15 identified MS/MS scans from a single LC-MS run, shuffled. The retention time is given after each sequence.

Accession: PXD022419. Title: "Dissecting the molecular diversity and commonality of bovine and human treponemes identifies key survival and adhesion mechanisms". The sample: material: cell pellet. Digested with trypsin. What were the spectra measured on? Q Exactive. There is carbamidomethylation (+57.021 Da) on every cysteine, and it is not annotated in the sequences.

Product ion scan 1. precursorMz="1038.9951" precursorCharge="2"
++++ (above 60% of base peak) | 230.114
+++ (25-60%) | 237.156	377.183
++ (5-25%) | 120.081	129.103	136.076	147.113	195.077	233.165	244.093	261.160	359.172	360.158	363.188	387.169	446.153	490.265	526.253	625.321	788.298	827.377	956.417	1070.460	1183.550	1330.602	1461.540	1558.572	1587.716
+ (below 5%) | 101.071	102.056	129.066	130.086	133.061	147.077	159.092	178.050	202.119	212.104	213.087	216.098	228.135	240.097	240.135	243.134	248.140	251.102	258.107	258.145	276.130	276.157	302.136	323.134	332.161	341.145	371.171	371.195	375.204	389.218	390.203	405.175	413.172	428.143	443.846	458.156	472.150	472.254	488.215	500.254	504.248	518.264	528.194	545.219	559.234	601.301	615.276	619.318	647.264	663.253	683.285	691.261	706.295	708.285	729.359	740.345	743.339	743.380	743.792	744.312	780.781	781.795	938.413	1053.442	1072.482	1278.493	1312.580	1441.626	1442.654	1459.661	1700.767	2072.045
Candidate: TQFIEQFINESDVYSEK, probability 99%
Matched peaks:
- imm. Q, 101.07
- imm. E, 102.06
- imm. F, 120.08
- y1-H2O, 129.10
- y1-NH3, 130.09
- imm. Y, 136.08
- y1, 147.11
- a2, 202.12
- b2-H2O, 212.10
- b2-NH3, 213.09
- int. NE-CO, 216.10
- int. IN, 228.14
- b2, 230.11
- int. FI-CO, 233.17
- int. EQ-H2O, 240.10
- int. IE, 243.13
- int. NE, 244.09
- int. YS, 251.10
- int. EQ, 258.11
- y2-H2O, 258.15
- int. FI, 261.16
- y2, 276.16
- int. SDV, 302.14
- b3-H2O, 359.17
- b3-NH3, 360.16
- y3, 363.19
- int. IEQ, 371.20
- int. FIN, 375.20
- b3, 377.18
- int. EQF-H2O, 387.17
- int. QFI, 389.22
- int. FIE, 390.20
- int. EQF, 405.18
- int. NESD, 446.15
- b4-H2O, 472.25
- b4, 490.27
- int. FINE, 504.25
- int. QFIE, 518.26
- y4, 526.25
- b5-H2O, 601.30
- b5, 619.32
- y5, 625.32
- b6-H2O, 729.36
- y6, 740.35
- y7, 827.38
- y8-H2O, 938.41
- y8, 956.42
- y9-NH3, 1053.44
- y9, 1070.46
- y10, 1183.55
- y11, 1330.60
- y13, 1587.72
Elution time: 67.5 minutes

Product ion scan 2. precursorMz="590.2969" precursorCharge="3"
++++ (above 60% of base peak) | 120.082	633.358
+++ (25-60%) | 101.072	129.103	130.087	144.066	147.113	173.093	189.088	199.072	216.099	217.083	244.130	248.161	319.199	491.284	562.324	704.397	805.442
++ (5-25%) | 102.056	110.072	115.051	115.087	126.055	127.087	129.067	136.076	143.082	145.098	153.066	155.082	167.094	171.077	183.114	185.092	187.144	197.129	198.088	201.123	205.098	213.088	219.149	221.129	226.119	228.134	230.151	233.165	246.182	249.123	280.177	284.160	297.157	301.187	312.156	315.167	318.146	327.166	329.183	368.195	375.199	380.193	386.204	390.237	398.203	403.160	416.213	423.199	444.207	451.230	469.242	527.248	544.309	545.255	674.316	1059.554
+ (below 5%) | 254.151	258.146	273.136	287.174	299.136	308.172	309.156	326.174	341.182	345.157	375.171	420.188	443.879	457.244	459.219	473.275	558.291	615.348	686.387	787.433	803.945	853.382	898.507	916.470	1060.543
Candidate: DTLNTFGSQTAAATAATK, probability 99%
Matched peaks:
- imm. Q, 101.07
- int. AA-CO, 115.09
- imm. F, 120.08
- y1-H2O, 129.10
- y1-NH3, 130.09
- int. AA, 143.08
- int. TA-CO, 145.10
- y1, 147.11
- int. TA-H2O, 155.08
- int. TA, 173.09
- a2, 189.09
- int. NT-H2O, 198.09
- b2-H2O, 199.07
- int. FG, 205.10
- int. NT, 216.10
- b2, 217.08
- int. TF-CO, 221.13
- int. TAA-H2O, 226.12
- int. LN, 228.13
- y2-H2O, 230.15
- int. TAA, 244.13
- y2, 248.16
- int. TF, 249.12
- y3-H2O, 301.19
- b3-H2O, 312.16
- int. TAAA, 315.17
- y3, 319.20
- int. TLN, 329.18
- y4, 390.24
- a4, 416.21
- int. NTFG, 420.19
- b4, 444.21
- y5-H2O, 473.28
- y5, 491.28
- b5-H2O, 527.25
- y6-H2O, 544.31
- b5, 545.26
- y6, 562.32
- y7-H2O, 615.35
- y7, 633.36
- b6-H2O, 674.32
- y8-H2O, 686.39
- y8, 704.40
- y9-H2O, 787.43
- y9, 805.44
- y10-NH3, 916.47
- y12-H2O, 1059.55
Elution time: 43.9 minutes

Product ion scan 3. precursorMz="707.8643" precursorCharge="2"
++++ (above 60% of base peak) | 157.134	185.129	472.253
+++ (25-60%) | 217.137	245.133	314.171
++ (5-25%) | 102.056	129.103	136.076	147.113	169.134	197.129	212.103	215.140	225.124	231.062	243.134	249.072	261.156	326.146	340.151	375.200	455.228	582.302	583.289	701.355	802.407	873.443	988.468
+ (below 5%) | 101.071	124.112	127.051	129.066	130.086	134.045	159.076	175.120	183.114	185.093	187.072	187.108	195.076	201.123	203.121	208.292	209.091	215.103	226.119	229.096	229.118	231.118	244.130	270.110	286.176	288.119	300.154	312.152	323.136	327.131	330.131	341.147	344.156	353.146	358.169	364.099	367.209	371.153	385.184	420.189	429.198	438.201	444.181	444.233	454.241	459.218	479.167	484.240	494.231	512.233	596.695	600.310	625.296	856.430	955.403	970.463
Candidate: ALEIDATTQPNNK, probability 99%
Matched peaks:
- imm. Q, 101.07
- imm. E, 102.06
- y1-H2O, 129.10
- y1-NH3, 130.09
- y1, 147.11
- a2, 157.13
- int. DA-CO, 159.08
- b2, 185.13
- int. DA, 187.07
- int. ID-CO, 201.12
- int. PN, 212.10
- int. LE-CO, 215.14
- int. LE-H2O, 225.12
- int. QP, 226.12
- int. NN, 229.10
- int. ID, 229.12
- int. LE, 243.13
- y2-NH3, 244.13
- y2, 261.16
- int. DAT-H2O, 270.11
- a3, 286.18
- int. DAT, 288.12
- int. IDA, 300.15
- b3, 314.17
- int. PNN, 326.15
- y3-NH3, 358.17
- y3, 375.20
- int. EIDA, 429.20
- y4-H2O, 454.24
- y4-NH3, 455.23
- y4, 472.25
- y5-NH3, 583.29
- y5, 600.31
- y6, 701.36
- y7, 802.41
- y8, 873.44
- y9-H2O, 970.46
- y9, 988.47
Elution time: 32.7 minutes

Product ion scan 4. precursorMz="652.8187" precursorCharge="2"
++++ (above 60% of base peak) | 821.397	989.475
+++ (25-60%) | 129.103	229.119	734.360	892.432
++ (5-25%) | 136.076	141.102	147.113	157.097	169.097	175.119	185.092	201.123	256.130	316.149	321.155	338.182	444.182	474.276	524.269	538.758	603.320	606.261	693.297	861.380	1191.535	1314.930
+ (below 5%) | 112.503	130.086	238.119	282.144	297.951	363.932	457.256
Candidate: IDSPASMENGRK, probability 99%
Matched peaks:
- y1-H2O, 129.10
- y1-NH3, 130.09
- int. PA-CO, 141.10
- y1, 147.11
- int. SP-CO, 157.10
- int. PA, 169.10
- int. SP, 185.09
- a2, 201.12
- b2, 229.12
- int. SPA-H2O, 238.12
- int. SPA, 256.13
- b3, 316.15
- y4-NH3, 457.26
- y4, 474.28
- y10(2+), 538.76
- y5, 603.32
- y6, 734.36
- y7, 821.40
- y8, 892.43
- y9, 989.48
- y11, 1191.54
Elution time: 21.8 minutes

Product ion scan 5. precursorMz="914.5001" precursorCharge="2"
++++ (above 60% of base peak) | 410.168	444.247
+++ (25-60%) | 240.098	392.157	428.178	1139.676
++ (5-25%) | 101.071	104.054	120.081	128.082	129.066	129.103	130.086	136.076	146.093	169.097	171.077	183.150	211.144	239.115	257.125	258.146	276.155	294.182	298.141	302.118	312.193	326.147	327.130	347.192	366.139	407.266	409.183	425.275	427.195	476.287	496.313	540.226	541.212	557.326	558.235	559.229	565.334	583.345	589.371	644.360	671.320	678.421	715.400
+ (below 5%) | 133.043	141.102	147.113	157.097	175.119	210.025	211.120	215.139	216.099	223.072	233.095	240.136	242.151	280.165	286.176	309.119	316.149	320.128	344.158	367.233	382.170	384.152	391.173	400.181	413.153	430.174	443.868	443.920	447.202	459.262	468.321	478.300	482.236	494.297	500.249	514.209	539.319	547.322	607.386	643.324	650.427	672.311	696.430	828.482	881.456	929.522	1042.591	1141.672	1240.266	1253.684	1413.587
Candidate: QQSTMIPLTLASLPAEK, probability 99%
Matched peaks:
- a1, 101.07
- imm. M, 104.05
- y1-H2O, 129.10
- y1-NH3, 130.09
- int. PA-CO, 141.10
- y1, 147.11
- int. PA, 169.10
- int. IP-CO, 183.15
- int. IP, 211.14
- int. LT, 215.14
- int. QS, 216.10
- int. TM, 233.10
- b2-H2O, 239.12
- b2-NH3, 240.10
- b2, 257.13
- y2-H2O, 258.15
- y2, 276.16
- int. TLA, 286.18
- int. PLT-H2O, 294.18
- int. PAE, 298.14
- int. STM-H2O, 302.12
- int. PLT, 312.19
- int. STM, 320.13
- b3-H2O, 326.15
- b3-NH3, 327.13
- b3, 344.16
- y3, 347.19
- int. IPLT, 425.28
- b4-H2O, 427.20
- b4-NH3, 428.18
- y4, 444.25
- int. PLTLA, 496.31
- y5-H2O, 539.32
- y5, 557.33
- b5-H2O, 558.24
- b5-NH3, 559.23
- int. PLTLAS, 583.35
- y6, 644.36
- b6-H2O, 671.32
- b6-NH3, 672.31
- y7, 715.40
- y8, 828.48
- b8-H2O, 881.46
- y9, 929.52
- y11, 1139.68
Elution time: 63.5 minutes

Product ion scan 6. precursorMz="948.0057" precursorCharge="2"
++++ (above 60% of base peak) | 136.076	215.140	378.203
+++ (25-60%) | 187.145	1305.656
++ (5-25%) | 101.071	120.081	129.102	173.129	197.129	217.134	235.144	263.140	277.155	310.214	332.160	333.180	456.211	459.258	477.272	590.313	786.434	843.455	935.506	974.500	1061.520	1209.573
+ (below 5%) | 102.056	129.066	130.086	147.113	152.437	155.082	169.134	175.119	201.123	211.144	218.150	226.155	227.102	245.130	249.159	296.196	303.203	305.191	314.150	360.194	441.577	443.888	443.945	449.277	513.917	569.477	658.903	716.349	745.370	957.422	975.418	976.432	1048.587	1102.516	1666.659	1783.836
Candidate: TLYVIPFSMGPVGSDIAK, probability 99%
Matched peaks:
- imm. F, 120.08
- y1-H2O, 129.10
- y1-NH3, 130.09
- imm. Y, 136.08
- y1, 147.11
- int. GP, 155.08
- a2, 187.15
- b2-H2O, 197.13
- y2-NH3, 201.12
- int. IP, 211.14
- b2, 215.14
- int. PF-CO, 217.13
- y2, 218.15
- int. YV-CO, 235.14
- int. PF, 245.13
- int. LY-CO, 249.16
- int. YV, 263.14
- int. LY, 277.16
- int. VIP, 310.21
- int. PFS-H2O, 314.15
- int. PFS, 332.16
- b3-H2O, 360.19
- b3, 378.20
- a4, 449.28
- int. PVGSD, 456.21
- b4-H2O, 459.26
- b4, 477.27
- y6, 590.31
- y8, 786.43
- y9, 843.46
- y10, 974.50
- y13, 1305.66
Elution time: 72.2 minutes

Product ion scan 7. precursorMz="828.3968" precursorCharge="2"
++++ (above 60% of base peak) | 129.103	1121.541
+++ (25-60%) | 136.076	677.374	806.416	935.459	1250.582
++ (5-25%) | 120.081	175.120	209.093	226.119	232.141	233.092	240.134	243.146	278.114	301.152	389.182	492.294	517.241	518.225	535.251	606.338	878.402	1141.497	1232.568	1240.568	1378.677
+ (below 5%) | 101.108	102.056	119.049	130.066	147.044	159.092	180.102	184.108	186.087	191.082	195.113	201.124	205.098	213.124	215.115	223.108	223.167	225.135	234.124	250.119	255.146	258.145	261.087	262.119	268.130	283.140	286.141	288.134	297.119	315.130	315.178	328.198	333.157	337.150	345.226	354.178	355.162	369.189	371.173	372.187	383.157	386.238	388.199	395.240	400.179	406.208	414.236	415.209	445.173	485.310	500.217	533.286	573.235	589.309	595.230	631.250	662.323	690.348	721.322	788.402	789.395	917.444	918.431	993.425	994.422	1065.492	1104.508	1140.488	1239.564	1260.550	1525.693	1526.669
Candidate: YNKEWEEANFLGR, probability 99%
Matched peaks:
- imm. K, 101.11
- imm. E, 102.06
- imm. F, 120.08
- imm. Y, 136.08
- imm. W, 159.09
- y1, 175.12
- int. AN, 186.09
- y2-NH3, 215.12
- y2, 232.14
- int. NF-CO, 234.12
- int. KE-H2O, 240.13
- int. NK, 243.15
- a2, 250.12
- int. KE, 258.15
- b2-NH3, 261.09
- int. NF, 262.12
- b2, 278.11
- int. EAN-H2O, 297.12
- int. EAN, 315.13
- y3-NH3, 328.20
- int. ANF, 333.16
- y3, 345.23
- int. NKE-H2O, 354.18
- int. NKE, 372.19
- b3-H2O, 388.20
- b3-NH3, 389.18
- b3, 406.21
- int. EWE, 445.17
- y4, 492.29
- b4-H2O, 517.24
- b4-NH3, 518.23
- b4, 535.25
- y5-NH3, 589.31
- y5, 606.34
- y6, 677.37
- y7-H2O, 788.40
- y7-NH3, 789.40
- y7, 806.42
- y8-H2O, 917.44
- y8-NH3, 918.43
- y8, 935.46
- y9-NH3, 1104.51
- y9, 1121.54
- y10-H2O, 1232.57
- y10, 1250.58
- y11, 1378.68
Elution time: 46.5 minutes

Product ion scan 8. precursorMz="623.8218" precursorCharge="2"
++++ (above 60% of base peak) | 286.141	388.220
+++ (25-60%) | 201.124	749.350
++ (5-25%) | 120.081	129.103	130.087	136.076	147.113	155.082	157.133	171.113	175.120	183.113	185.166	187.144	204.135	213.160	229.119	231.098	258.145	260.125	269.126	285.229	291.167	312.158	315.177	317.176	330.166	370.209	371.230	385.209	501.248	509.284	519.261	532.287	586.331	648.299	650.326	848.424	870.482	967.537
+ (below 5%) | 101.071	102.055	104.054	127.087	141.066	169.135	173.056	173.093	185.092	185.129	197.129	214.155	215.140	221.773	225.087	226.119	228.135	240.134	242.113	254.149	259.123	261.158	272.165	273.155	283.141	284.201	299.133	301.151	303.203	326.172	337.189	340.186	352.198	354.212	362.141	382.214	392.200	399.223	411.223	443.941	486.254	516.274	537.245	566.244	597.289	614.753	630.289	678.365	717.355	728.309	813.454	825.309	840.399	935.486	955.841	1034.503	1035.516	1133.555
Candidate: IGDIVTEMPSGK, probability 99%
Matched peaks:
- imm. E, 102.06
- imm. M, 104.05
- y1-H2O, 129.10
- y1-NH3, 130.09
- y1, 147.11
- b2, 171.11
- int. GD, 173.06
- int. VT-H2O, 183.11
- int. PS, 185.09
- int. IV-CO, 185.17
- int. VT, 201.12
- y2, 204.14
- int. IV, 213.16
- int. DI, 229.12
- int. TE, 231.10
- int. PSG, 242.11
- a3, 258.15
- y3-H2O, 273.16
- b3, 286.14
- y3, 291.17
- int. VTE-H2O, 312.16
- int. VTE, 330.17
- int. TEM, 362.14
- y4-H2O, 370.21
- a4, 371.23
- int. GDIV, 385.21
- y4, 388.22
- b4, 399.22
- y5-H2O, 501.25
- y5, 519.26
- y6-H2O, 630.29
- y6, 648.30
- y7, 749.35
- y8, 848.42
- y11, 1133.56
Elution time: 42.9 minutes

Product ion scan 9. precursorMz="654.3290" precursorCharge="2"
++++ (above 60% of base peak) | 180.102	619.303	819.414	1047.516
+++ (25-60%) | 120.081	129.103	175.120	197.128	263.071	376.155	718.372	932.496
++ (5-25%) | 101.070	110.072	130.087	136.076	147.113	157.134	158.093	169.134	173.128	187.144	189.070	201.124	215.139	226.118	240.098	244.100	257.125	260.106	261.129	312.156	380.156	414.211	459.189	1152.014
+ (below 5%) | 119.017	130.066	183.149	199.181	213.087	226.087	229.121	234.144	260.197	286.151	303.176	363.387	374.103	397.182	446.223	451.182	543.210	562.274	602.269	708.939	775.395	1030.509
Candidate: IM(ox)DITVGMQQR, probability 99%
Matched peaks:
- imm. Q, 101.07
- y1-NH3, 158.09
- int. TV-CO, 173.13
- y1, 175.12
- int. IT-CO, 187.14
- int. GM, 189.07
- b2-CH4SO, 197.13
- int. TV, 201.12
- int. IT, 215.14
- int. DI, 229.12
- int. QQ, 257.13
- int. MQ, 260.11
- b2, 261.13
- int. M(ox)D, 263.07
- y2-NH3, 286.15
- y2, 303.18
- b3-CH4SO, 312.16
- b3, 376.16
- y3-NH3, 414.21
- y4, 562.27
- y5-NH3, 602.27
- y5, 619.30
- y6, 718.37
- y7, 819.41
- y8, 932.50
- y9-NH3, 1030.51
- y9, 1047.52
Elution time: 38.7 minutes

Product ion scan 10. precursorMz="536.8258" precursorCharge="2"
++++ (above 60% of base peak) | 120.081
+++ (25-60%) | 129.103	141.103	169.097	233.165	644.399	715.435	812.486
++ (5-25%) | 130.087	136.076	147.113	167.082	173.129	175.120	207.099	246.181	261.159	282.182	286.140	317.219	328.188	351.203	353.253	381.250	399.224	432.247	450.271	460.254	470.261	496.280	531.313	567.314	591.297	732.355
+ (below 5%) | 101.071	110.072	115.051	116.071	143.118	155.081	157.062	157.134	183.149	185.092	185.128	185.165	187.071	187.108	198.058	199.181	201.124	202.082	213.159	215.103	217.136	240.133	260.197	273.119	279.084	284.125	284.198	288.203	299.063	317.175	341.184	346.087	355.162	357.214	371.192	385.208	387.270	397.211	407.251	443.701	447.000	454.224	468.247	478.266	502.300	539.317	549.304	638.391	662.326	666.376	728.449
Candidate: FIPALVDAVK, probability 99%
Matched peaks:
- imm. F, 120.08
- y1-H2O, 129.10
- y1-NH3, 130.09
- int. PA-CO, 141.10
- y1, 147.11
- int. AL-CO, 157.13
- int. PA, 169.10
- int. AL, 185.13
- int. LV-CO, 185.17
- int. DA, 187.07
- int. VD-CO, 187.11
- int. LV, 213.16
- int. VD, 215.10
- a2, 233.17
- y2, 246.18
- b2, 261.16
- int. IPA, 282.18
- int. ALV, 284.20
- int. VDA, 286.14
- y3, 317.22
- int. LVD, 328.19
- int. PALV, 381.25
- int. VDAV, 385.21
- int. ALVD, 399.22
- y4, 432.25
- int. PALVD, 496.28
- y5, 531.31
- int. PALVDA, 567.31
- y6, 644.40
- y7, 715.44
- y8, 812.49
Elution time: 54.7 minutes

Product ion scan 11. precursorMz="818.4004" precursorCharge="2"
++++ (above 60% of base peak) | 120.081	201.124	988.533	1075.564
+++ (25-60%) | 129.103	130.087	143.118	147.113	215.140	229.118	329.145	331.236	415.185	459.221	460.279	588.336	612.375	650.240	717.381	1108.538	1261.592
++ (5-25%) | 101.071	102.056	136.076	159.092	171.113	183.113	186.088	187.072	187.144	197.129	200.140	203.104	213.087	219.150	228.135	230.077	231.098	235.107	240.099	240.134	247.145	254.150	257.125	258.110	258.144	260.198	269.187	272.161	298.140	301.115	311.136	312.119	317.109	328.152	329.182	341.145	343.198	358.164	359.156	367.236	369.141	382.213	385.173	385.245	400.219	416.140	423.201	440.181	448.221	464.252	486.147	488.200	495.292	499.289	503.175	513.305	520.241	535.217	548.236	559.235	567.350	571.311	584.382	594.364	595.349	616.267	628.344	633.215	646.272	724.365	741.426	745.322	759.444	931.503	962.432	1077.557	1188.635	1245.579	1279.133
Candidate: DIEGIPTADYLWDK, probability 98%
Matched peaks:
- imm. E, 102.06
- y1-H2O, 129.10
- y1-NH3, 130.09
- imm. Y, 136.08
- y1, 147.11
- imm. W, 159.09
- a2, 201.12
- b2, 229.12
- b3, 358.16
- int. PTAD, 385.17
- b4, 415.19
- y3, 448.22
- int. PTADY, 548.24
- y5, 724.37
- y9, 1108.54
- y11-NH3, 1261.59
Elution time: 69.0 minutes

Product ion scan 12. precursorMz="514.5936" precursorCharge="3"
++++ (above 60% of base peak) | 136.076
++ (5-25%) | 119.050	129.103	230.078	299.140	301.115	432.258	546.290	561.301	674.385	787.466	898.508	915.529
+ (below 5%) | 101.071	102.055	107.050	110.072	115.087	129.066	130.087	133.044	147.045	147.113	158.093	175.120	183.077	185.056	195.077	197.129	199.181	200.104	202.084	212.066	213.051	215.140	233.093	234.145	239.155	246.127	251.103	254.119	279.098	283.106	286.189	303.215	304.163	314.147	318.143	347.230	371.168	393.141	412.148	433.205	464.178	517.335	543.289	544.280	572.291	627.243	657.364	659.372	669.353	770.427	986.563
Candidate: YYDNAQLLEERK, probability 99%
Matched peaks:
- imm. Q, 101.07
- imm. E, 102.06
- y1-H2O, 129.10
- y1-NH3, 130.09
- imm. Y, 136.08
- y1, 147.11
- int. AQ, 200.10
- int. DN-CO, 202.08
- int. DN, 230.08
- int. YD-CO, 251.10
- int. YD, 279.10
- y2-NH3, 286.19
- a2, 299.14
- int. DNA, 301.12
- y2, 303.22
- int. NAQ, 314.15
- int. YDN, 393.14
- y3, 432.26
- int. YDNA, 464.18
- y4-H2O, 543.29
- y4, 561.30
- b5, 627.24
- y5-NH3, 657.36
- y5, 674.39
- y6, 787.47
- y7-NH3, 898.51
- y7, 915.53
- y8, 986.56
Elution time: 34.7 minutes

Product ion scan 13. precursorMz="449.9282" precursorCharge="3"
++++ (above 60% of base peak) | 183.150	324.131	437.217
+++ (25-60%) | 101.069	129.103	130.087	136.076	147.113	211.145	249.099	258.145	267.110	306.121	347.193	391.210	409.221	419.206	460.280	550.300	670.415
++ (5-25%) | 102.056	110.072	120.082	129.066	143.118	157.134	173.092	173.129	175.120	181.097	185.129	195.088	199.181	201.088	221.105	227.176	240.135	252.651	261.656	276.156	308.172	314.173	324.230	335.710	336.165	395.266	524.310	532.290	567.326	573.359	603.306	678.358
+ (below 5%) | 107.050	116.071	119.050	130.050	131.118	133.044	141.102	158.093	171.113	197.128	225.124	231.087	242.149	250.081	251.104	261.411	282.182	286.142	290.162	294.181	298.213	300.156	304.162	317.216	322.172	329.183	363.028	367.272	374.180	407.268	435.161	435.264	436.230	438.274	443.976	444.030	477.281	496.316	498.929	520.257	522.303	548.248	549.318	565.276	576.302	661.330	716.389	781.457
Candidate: EHGIIQPIIAEK, probability 99%
Matched peaks:
- a1, 102.06
- imm. H, 110.07
- y1-H2O, 129.10
- y1-NH3, 130.09
- int. GI-CO, 143.12
- y1, 147.11
- int. IA-CO, 157.13
- int. GI, 171.11
- int. AE-CO, 173.09
- int. PI-CO, 183.15
- int. IA, 185.13
- int. HG, 195.09
- int. II-CO, 199.18
- int. AE, 201.09
- int. PI, 211.15
- int. II, 227.18
- int. IQ, 242.15
- b2-H2O, 249.10
- y2-H2O, 258.15
- b2, 267.11
- y2, 276.16
- int. IIA, 298.21
- b3-H2O, 306.12
- int. HGI, 308.17
- int. IAE, 314.17
- b3, 324.13
- int. PII, 324.23
- y3-H2O, 329.18
- y6(2+), 335.71
- y3, 347.19
- int. PIIA, 395.27
- a4, 409.22
- b4-H2O, 419.21
- b4, 437.22
- y4, 460.28
- a5, 522.30
- int. PIIAE, 524.31
- b5-H2O, 532.29
- b5, 550.30
- y5, 573.36
- b6-NH3, 661.33
- y6, 670.42
- b6, 678.36
Elution time: 38.5 minutes

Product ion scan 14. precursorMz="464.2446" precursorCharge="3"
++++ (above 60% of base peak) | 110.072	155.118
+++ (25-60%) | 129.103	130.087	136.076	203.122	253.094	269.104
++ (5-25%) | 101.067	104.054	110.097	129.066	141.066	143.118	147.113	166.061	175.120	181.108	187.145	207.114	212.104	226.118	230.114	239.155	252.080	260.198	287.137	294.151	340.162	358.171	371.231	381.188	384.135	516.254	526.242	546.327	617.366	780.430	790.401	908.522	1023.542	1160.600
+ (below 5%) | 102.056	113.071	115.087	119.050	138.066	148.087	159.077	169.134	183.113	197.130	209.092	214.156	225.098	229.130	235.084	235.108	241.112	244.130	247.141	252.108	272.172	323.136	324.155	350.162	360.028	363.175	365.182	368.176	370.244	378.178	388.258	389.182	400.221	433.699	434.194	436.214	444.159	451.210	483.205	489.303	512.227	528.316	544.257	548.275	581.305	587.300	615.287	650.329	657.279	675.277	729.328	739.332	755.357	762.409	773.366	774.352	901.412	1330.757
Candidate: VMHDKYAGTQIK, probability 99%
Matched peaks:
- imm. M, 104.05
- imm. H, 110.07
- int. AG, 129.07
- y1-H2O, 129.10
- y1-NH3, 130.09
- imm. Y, 136.08
- int. GT-H2O, 141.07
- y1, 147.11
- int. GT, 159.08
- a2, 203.12
- int. YA-CO, 207.11
- int. TQ-H2O, 212.10
- int. HD-CO, 225.10
- int. TQ, 230.11
- int. YA, 235.11
- int. DK, 244.13
- int. HD, 253.09
- y2, 260.20
- int. GTQ, 287.14
- b3-H2O, 350.16
- int. AGTQ, 358.17
- b3, 368.18
- y3-H2O, 370.24
- y3-NH3, 371.23
- int. HDK, 381.19
- int. MHD, 384.14
- y3, 388.26
- int. GTQI, 400.22
- b4, 483.21
- y4, 489.30
- int. MHDK, 512.23
- y5-H2O, 528.32
- int. HDKY, 544.26
- y5, 546.33
- y6, 617.37
- y7-H2O, 762.41
- b6, 774.35
- y7, 780.43
- y8, 908.52
- y9, 1023.54
- y10, 1160.60
Elution time: 20.3 minutes

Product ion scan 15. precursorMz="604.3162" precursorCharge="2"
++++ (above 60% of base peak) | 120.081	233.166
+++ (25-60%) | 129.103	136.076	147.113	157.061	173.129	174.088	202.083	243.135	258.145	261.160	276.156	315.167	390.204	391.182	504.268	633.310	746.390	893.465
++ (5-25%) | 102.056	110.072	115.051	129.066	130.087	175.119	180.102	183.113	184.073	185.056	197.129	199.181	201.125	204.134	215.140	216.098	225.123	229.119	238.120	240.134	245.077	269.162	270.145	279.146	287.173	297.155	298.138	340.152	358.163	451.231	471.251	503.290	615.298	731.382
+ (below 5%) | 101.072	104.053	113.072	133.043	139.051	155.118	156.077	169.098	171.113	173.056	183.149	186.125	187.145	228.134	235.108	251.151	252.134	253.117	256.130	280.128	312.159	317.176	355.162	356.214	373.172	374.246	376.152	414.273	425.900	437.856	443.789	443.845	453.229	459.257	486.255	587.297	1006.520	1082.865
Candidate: NSLFIEIDEK, probability 99%
Matched peaks:
- imm. E, 102.06
- imm. F, 120.08
- y1-H2O, 129.10
- y1-NH3, 130.09
- y1, 147.11
- int. SL-CO, 173.13
- a2, 174.09
- int. SL-H2O, 183.11
- b2-H2O, 184.07
- b2-NH3, 185.06
- int. SL, 201.13
- b2, 202.08
- int. IE-CO, 215.14
- int. IE-H2O, 225.12
- int. ID, 229.12
- int. LF-CO, 233.17
- int. IE, 243.14
- int. DE, 245.08
- y2-H2O, 258.15
- int. LF, 261.16
- y2, 276.16
- a3, 287.17
- b3-H2O, 297.16
- b3-NH3, 298.14
- b3, 315.17
- int. EID-H2O, 340.15
- int. EID, 358.16
- y3-H2O, 373.17
- int. LFI, 374.25
- int. FIE, 390.20
- y3, 391.18
- y4-H2O, 486.26
- int. LFIE, 503.29
- y4, 504.27
- y5-H2O, 615.30
- y5, 633.31
- y6, 746.39
- y7, 893.47
Elution time: 53.5 minutes